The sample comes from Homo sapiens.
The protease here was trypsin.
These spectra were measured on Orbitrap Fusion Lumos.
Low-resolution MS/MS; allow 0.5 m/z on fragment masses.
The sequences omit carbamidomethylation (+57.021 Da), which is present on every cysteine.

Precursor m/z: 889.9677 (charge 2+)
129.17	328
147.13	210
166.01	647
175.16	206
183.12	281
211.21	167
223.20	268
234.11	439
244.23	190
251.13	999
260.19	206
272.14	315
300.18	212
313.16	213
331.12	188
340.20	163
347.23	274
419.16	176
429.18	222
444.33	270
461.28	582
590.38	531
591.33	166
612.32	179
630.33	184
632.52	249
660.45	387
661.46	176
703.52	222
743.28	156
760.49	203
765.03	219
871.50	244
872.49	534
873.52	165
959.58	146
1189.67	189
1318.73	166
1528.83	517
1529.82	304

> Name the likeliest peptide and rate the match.
IHPLETEQAGLESNLK (prob. 99%)

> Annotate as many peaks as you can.
129.17: y(1)-H2O
147.13: y(1)
223.20: a(2)
251.13: b(2)
260.19: y(2)
444.33: y(4)-NH3 or b(4)-NH3
461.28: y(4) or b(4)
590.38: b(5) or y(5)
703.52: y(6) or b(13)++
760.49: y(7)
765.03: y(14)++
959.58: y(9)
1189.67: y(11) or b(11)
1318.73: y(12) or b(12)
1528.83: y(14)
1529.82: y(14) isotope